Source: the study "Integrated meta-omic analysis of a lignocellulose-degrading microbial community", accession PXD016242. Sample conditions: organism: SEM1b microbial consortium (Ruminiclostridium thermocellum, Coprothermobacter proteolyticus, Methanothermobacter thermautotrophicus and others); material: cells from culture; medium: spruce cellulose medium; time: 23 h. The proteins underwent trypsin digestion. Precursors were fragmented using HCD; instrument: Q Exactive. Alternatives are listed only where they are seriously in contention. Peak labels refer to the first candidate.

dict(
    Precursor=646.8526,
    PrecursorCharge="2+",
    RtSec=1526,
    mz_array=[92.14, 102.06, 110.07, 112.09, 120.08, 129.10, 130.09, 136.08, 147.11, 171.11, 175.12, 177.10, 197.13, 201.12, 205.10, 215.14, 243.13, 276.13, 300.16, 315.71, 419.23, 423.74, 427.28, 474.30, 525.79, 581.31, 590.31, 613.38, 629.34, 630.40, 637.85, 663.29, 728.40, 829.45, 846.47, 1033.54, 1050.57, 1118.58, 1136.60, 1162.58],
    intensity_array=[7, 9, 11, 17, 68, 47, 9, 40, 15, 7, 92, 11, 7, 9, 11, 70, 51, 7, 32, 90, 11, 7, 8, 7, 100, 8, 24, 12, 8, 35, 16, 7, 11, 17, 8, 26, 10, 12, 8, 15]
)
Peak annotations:
102.06,imm. E
112.09,imm. R-NH3
120.08,imm. F
175.12,y1
177.10,int. GF-CO
205.10,int. GF
215.14,a2
243.13,b2
300.16,b3
315.71,y5(2+)
423.74,y7(2+)
427.28,y3-NH3
525.79,y9(2+)
581.31,y10-H2O(2+)
590.31,y10(2+)
613.38,y5-NH3
630.40,y5
637.85,parent-H2O(2+)
663.29,b6
728.40,y6-NH3
829.45,y7-NH3
846.47,y7
1033.54,y9-NH3
1050.57,y9
1118.58,b10
1162.58,y10-NH3
Leading candidate: IEGFTDSVIRR
How sure: very strong
Mods: none | Chemical formula: C56H93N17O18 | Calculated monoisotopic mass: 1291.6884 Da | Error: +1.7 ppm | Intensity explained: 80% | Bonds covered: 6 of 10 | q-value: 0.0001